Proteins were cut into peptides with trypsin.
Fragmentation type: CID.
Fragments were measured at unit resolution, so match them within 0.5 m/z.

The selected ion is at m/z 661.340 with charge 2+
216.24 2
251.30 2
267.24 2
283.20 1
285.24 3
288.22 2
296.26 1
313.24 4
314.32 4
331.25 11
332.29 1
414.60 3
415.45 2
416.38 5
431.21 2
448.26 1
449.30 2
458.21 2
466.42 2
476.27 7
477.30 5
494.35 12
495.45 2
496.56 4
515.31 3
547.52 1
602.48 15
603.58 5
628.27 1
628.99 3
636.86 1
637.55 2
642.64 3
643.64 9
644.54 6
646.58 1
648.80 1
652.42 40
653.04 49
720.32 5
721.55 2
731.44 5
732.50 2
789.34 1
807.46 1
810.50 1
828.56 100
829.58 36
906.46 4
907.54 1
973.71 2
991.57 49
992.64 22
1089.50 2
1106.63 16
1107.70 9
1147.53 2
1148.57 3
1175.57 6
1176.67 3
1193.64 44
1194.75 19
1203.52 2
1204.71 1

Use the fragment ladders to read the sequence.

The 2+ precursor ion, m/z 661.340, has neutral mass 1320.665 Da.

y ladder, starting at 19.018 for water plus a proton, read from the C-terminus:
y 416.38: +397.36 = a stretch of undetermined residues
y 515.31: +98.93 = V
y 602.48: +87.17 = S
y 731.44: +128.96 = E
y 828.56: +97.12 = P
y 991.57: +163.01 = Y
y 1106.63: +115.06 = D
y 1193.64: +87.01 = S
Spacing between the final y ion and MH+: 128.03 = K/Q

In the b series, reading runs from the N-terminus and begins at a proton (1.007):
b 331.25: +330.24 = a stretch of undetermined residues
b 494.35: +163.10 = Y
b 720.32: +225.97 = perhaps E + P, or L/I + L/I (order unknown)
b 807.46: +87.14 = S
b 906.46: +99.00 = V
b 1147.53: +241.07 = perhaps K/Q + L/I (order unknown)
From the last b ion to the whole peptide (MH+ - H2O): 156.13 = R

The steps fix (K/Q)SDYPESV<gap 241.07>R, where a mass stands for residues that they leave open.

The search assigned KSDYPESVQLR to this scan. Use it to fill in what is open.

The gap of 241.07 is QL, calculated 241.143.
Its calculated mass is 1320.667 Da, and the precursor gives 1320.665.

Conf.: firm
Ion assignments: 416.38 (y3), 515.31 (y4), 602.48 (y5), 731.44 (y6), 828.56 (y7), 991.57 (y8), 496.56 (y8++), 1106.63 (y9), 1193.64 (y10), 331.25 (b3), 494.35 (b4), 720.32 (b6), 807.46 (b7), 906.46 (b8), 1147.53 (b10), 1175.57 (y10-H2O), 313.24 (b3-H2O), 476.27 (b4-H2O), 466.42 (a4), 652.42 (precursor-H2O++), 495.45 (b4 M+1), 603.58 (y5 M+1), 732.50 (y6 M+1), 829.58 (y7 M+1), 907.54 (b8 M+1), 992.64 (y8 M+1), 1107.70 (y9 M+1), 1194.75 (y10 M+1)